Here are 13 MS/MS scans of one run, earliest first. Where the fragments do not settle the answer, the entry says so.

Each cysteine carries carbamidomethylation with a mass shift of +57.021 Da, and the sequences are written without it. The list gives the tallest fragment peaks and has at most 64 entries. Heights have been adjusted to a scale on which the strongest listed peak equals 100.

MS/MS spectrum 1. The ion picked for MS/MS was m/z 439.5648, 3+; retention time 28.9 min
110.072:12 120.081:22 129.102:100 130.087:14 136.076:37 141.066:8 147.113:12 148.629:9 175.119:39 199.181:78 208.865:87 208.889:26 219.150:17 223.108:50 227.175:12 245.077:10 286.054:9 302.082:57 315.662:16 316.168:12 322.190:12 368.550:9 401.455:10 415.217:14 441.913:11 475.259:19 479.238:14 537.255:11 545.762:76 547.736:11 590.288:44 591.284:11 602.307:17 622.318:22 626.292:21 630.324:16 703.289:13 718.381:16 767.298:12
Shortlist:
* LIDEQKDSVNR, 99%
Chemical formula: C54H93N17O21; Mass error: -0.5 ppm; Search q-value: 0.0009; Organism: Liquorilactobacillus hordei; Precursor neutral mass: 1315.673 Da; Residues whose order the peaks leave open: D3-Q5, S8-N10
Labelled peaks: y1 (175.12), y4 (475.26), y5 (590.29), y6 (718.38), y9++ (545.76), y10++ (602.31), b2 (227.18), y7-NH3++ (415.22), y8-H2O++ (479.24), y9-NH3++ (537.26), a2 (199.18)

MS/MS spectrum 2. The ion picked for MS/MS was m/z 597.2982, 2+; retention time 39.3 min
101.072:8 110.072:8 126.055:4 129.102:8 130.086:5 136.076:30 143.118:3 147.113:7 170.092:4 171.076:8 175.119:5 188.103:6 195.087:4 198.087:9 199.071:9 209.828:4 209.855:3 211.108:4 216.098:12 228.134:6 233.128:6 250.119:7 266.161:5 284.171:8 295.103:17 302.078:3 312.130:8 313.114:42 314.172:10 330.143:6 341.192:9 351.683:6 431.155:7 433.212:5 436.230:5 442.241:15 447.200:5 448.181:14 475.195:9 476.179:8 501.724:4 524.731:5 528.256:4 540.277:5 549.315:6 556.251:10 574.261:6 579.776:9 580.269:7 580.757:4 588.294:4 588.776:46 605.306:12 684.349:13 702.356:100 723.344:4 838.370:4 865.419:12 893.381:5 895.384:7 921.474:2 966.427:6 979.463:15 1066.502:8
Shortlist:
* NGTDEKLFNR, 70%
* NTGDEKLFNR, 15%
Precursor neutral mass: 1192.582 Da
Labelled peaks (top candidate): y1 (175.12), y3 (436.23), y4 (549.32), y7 (921.47), y9++ (540.28), p-H2O++ (588.29)

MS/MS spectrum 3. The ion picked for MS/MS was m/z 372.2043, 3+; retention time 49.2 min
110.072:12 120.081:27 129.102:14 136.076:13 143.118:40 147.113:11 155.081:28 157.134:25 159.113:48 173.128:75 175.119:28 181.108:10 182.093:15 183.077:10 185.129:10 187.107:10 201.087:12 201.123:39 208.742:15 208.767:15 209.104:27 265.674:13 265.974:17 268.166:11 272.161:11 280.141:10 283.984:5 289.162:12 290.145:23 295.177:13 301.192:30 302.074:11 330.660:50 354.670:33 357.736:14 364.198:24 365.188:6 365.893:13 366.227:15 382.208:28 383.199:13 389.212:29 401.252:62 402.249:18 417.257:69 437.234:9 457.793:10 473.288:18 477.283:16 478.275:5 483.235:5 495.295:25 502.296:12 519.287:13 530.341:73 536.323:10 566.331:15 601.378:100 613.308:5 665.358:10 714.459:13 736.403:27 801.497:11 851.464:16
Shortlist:
* GLAHAYLVDR, 90%
Chemical formula: C50H79N15O14; Mass error: -1.8 ppm; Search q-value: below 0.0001; Organism: Liquorilactobacillus hordei; Precursor neutral mass: 1113.591 Da; Residues whose order the peaks leave open: G1-A3
Labelled peaks: y1 (175.12), y2 (290.15), y3 (389.21), y4 (502.30), y5 (665.36), y6 (736.40), y7++ (437.23), b6 (613.31), a2 (143.12), imm H (110.07), imm Y (136.08)
Likely co-fragmented peptide: QAISLAINRK (3+, m/z 371.90): y1 (147.11), y3 (417.26), y4 (530.34), y5 (601.38), y6 (714.46), y7 (801.50)

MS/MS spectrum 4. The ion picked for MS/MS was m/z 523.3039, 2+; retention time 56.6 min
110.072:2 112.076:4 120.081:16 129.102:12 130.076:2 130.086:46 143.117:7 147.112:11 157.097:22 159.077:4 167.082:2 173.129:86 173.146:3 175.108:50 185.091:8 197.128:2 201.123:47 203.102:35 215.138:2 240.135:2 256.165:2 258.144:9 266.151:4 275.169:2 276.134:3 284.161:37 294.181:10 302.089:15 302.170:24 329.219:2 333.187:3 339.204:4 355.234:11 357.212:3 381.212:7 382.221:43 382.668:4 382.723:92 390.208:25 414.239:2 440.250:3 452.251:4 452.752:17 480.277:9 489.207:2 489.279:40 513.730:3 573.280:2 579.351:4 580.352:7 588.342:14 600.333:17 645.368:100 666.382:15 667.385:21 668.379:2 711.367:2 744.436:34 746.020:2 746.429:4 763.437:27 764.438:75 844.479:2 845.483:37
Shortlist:
* SLTVGVVGTGR, 99%
Chemical formula: C44H80N14O15; Mass error: +0.5 ppm; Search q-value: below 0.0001; Organism: Liquorilactobacillus hordei; Precursor neutral mass: 1044.593 Da; Residues whose order the peaks leave open: S1-L2, T9-R11
Labelled peaks: y3 (333.19), y4 (390.21), y5 (489.28), y6 (588.34), y7 (645.37), y8 (744.44), y9 (845.48), b2 (201.12), b3 (302.17), y9-H2O++ (414.24), b3-H2O (284.16), b5-H2O (440.25), a2 (173.13), internal-VG-CO (129.10), internal-VG (157.10), internal-GT (159.08), internal-LT-H2O (197.13), internal-LT (215.14), internal-TVG-H2O (240.14), internal-VGV (256.17), internal-TVG (258.14), internal-VGVV (355.23), internal-TVGV (357.21)

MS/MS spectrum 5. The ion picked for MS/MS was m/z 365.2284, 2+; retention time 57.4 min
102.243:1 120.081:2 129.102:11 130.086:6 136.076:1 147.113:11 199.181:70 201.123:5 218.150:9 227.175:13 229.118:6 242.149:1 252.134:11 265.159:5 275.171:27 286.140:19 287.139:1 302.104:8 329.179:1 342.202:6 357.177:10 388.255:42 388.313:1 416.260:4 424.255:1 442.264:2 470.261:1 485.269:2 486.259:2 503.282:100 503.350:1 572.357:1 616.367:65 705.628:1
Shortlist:
* LLDLGAK, 99%
Chemical formula: C33H60N8O10; Mass error: -1.4 ppm; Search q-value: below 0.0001; Organism: Liquorilactobacillus hordei; Precursor neutral mass: 728.442 Da; Residues whose order the peaks leave open: none
Labelled peaks: y1 (147.11), y2 (218.15), y3 (275.17), y4 (388.26), y5 (503.28), y6 (616.37), b2 (227.18), b3 (342.20), y1-H2O (129.10), y1-NH3 (130.09), y2-NH3 (201.12), y5-H2O (485.27), y5-NH3 (486.26), a2 (199.18), internal-LD (229.12), internal-LGA (242.15), internal-DLG (286.14), internal-DLGA (357.18)

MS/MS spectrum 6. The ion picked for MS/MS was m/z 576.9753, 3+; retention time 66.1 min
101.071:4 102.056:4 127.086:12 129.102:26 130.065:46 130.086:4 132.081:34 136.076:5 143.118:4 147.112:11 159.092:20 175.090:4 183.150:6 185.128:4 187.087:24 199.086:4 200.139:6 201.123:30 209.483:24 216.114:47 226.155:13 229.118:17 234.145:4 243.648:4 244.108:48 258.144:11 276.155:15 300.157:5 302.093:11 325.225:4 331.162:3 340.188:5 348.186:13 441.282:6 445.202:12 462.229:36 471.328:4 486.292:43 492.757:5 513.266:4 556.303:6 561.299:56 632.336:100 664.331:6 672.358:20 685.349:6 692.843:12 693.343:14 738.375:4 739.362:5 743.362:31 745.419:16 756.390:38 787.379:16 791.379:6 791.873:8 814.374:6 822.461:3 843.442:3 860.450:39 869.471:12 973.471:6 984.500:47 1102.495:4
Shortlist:
* AKIQDEAIDIAVNNSK, 99%
Chemical formula: C73H125N21O27; Mass error: -0.8 ppm; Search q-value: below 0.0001; Organism: Liquorilactobacillus hordei; Precursor neutral mass: 1727.904 Da; Residues whose order the peaks leave open: A1-K2, I3-Q4
Labelled peaks: y1 (147.11), y2 (234.15), y3 (348.19), y4 (462.23), y5 (561.30), y6 (632.34), y7 (745.42), y8 (860.45), b2 (200.14), b4 (441.28), b5 (556.30), b6 (685.35), b7 (756.39), b8 (869.47), b9 (984.50), b9++ (492.76), y1-H2O (129.10), y1-NH3 (130.09), y3-NH3 (331.16), y4-NH3 (445.20), b7-H2O (738.38), b7-NH3 (739.36), internal-AI (185.13), internal-ID-CO (201.12), internal-ID (229.12), internal-AID (300.16), imm Q (101.07), imm E (102.06)

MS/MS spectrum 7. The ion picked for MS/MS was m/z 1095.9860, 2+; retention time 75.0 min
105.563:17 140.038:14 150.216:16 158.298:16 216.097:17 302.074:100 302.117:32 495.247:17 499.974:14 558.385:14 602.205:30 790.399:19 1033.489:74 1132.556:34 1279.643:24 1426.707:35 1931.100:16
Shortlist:
* NEDNEYFFVNESNSVQQK, 90%
Chemical formula: C94H135N25O36; Mass error: +3.3 ppm; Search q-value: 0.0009; Organism: Liquorilactobacillus hordei; Precursor neutral mass: 2189.957 Da; Residues whose order the peaks leave open: N1-E5, N10-E11, S12-K18
Labelled peaks: y7 (790.40), y9 (1033.49), y10 (1132.56), y11 (1279.64), y12 (1426.71), b5 (602.21), a2 (216.10)

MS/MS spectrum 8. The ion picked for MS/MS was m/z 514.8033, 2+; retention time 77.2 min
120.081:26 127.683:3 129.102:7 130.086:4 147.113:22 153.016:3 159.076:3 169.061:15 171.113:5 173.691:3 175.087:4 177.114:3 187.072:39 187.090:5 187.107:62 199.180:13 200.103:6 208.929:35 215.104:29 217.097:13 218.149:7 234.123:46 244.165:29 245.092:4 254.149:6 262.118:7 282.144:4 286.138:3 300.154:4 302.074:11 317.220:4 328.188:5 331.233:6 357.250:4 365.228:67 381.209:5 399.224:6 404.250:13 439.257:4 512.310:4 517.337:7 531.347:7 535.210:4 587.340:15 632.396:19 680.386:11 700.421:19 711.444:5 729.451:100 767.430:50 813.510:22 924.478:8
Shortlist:
* EGLPTSLLAK, 99%
Chemical formula: C46H81N11O15; Mass error: +0.7 ppm; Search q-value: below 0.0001; Organism: Liquorilactobacillus hordei; Precursor neutral mass: 1027.592 Da; Residues whose order the peaks leave open: E1-G2, S6-L7
Labelled peaks: y1 (147.11), y2 (218.15), y3 (331.23), y5 (531.35), y6 (632.40), y7 (729.45), y7++ (365.23), b2 (187.07), b3 (300.15), y1-H2O (129.10), y1-NH3 (130.09), y7-H2O (711.44), b2-H2O (169.06), b3-H2O (282.14), a2 (159.08), internal-PTS (286.14), internal-LPTS (399.22), internal-PTSLL (512.31)

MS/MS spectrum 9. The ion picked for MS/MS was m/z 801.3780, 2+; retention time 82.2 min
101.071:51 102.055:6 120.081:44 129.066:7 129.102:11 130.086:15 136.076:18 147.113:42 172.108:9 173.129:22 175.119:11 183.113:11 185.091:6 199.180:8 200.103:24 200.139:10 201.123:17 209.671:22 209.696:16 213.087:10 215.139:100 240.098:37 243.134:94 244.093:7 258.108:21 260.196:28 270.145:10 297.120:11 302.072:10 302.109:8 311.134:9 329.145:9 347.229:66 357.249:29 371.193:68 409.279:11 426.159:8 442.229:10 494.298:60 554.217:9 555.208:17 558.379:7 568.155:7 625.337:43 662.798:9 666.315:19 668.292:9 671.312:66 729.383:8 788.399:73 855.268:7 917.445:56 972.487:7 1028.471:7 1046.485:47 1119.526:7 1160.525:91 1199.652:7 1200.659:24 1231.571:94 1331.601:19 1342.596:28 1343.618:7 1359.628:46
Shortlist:
* IEQANEEYMFSLK, 99%
Chemical formula: C71H108N16O24S; Mass error: -1.8 ppm; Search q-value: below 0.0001; Organism: Liquorilactobacillus hordei; Precursor neutral mass: 1600.741 Da; Residues whose order the peaks leave open: I1-E2
Labelled peaks: y1 (147.11), y2 (260.20), y3 (347.23), y4 (494.30), y5 (625.34), y6 (788.40), y7 (917.45), y8 (1046.49), y9 (1160.53), y10 (1231.57), y11 (1359.63), b2 (243.13), b3 (371.19), b4 (442.23), y1-H2O (129.10), y1-NH3 (130.09), y8-H2O (1028.47), y11-NH3 (1342.60), y11-H2O++ (671.31), b6-NH3 (668.29), a2 (215.14), internal-QA-CO (172.11), internal-SL-CO (173.13), internal-SL-H2O (183.11), internal-QA (200.10), internal-SL (201.12), internal-EQ-H2O (240.10), internal-NE (244.09), internal-EQ (258.11), internal-EQA-H2O (311.13), internal-EQA (329.15), imm Q (101.07), imm E (102.06), imm F (120.08), imm Y (136.08)

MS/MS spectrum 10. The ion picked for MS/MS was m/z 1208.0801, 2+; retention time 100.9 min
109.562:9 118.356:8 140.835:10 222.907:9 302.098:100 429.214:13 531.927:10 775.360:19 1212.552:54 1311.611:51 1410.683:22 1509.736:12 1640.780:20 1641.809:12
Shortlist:
* AAGYDPTVMVVVTNTADYASVDR, 60%
Precursor neutral mass: 2414.146 Da
Labelled peaks: y11 (1212.55), y12 (1311.61), y13 (1410.68), y14 (1509.74), y15 (1640.78), b8 (775.36), internal-PTVM (429.21)

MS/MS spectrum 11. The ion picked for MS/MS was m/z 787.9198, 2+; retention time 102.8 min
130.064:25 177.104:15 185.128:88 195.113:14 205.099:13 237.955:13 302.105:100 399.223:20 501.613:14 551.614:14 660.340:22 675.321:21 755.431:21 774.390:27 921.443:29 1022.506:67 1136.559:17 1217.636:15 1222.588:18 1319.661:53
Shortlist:
* IAAPSLTFVQDAWR, 90%
Chemical formula: C73H111N19O20; Mass error: -0.1 ppm; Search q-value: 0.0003; Organism: Liquorilactobacillus hordei; Precursor neutral mass: 1573.825 Da; Residues whose order the peaks leave open: I1-A2, P4-L6, T7-F8, Q10-R14
Labelled peaks: y5 (675.32), y6 (774.39), y8 (1022.51), y11++ (660.34), b2 (185.13), internal-PSLT (399.22)

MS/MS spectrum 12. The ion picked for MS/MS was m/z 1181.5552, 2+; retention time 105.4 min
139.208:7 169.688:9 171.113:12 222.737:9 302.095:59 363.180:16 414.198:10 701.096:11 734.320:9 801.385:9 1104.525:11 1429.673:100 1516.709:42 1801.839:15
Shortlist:
* AVENFGDLSPLDTTTFYQGMR, 90%
Chemical formula: C104H156N26O35S; Mass error: +0.5 ppm; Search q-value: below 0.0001; Organism: Liquorilactobacillus hordei; Precursor neutral mass: 2361.096 Da; Residues whose order the peaks leave open: A1-V2, E3-N4, G6-L8, P10-D12, T13-Q18, G19-R21
Labelled peaks: y3 (363.18), y9 (1104.53), y12 (1429.67), y13 (1516.71), y16 (1801.84), b2 (171.11), b4 (414.20)

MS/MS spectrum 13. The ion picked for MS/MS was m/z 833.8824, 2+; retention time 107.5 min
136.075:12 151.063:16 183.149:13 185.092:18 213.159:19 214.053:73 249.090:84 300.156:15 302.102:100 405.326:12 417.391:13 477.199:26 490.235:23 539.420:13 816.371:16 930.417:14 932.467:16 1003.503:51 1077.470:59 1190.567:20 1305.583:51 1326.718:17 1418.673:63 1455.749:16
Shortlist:
* TM[Oxidation]LDLFNYYWER, 99%
Chemical formula: C78H107N17O22S; Mass error: +0.3 ppm; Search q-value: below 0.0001; Organism: Liquorilactobacillus hordei; Precursor neutral mass: 1665.750 Da; Residues whose order the peaks leave open: T1-M2, W10-R12
Labelled peaks: y3 (490.24), y5 (816.37), y6 (930.42), y7 (1077.47), y8 (1190.57), y9 (1305.58), y10 (1418.67), b2 (249.09), b4 (477.20), b2-CH4SO (185.09), imm Y (136.08)

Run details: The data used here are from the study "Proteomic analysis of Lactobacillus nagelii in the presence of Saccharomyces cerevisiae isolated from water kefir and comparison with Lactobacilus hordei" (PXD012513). Label-free proteomics of water kefir lactic acid bacteria (Lactobacillus nagelii and Lactobacillus hordei) grown alone or in co-culture with Saccharomyces cerevisiae, to predict metabolic exchange between bacteria and yeast. Cultures were grown in water kefir medium for 10 h in triplicate; this dataset holds a single-culture L. hordei run. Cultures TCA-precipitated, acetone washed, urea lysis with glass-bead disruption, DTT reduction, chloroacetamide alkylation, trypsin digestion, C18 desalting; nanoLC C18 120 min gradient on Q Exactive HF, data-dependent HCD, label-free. Experimental condition: organism: Liquorilactobacillus hordei; strain: TMW 1.1822; material: whole culture cells; treatment: none (single culture); time: 10 hour; medium: water kefir medium. The proteins were cleaved with trypsin. The spectra come from Q Exactive HF, and fragmentation was by HCD.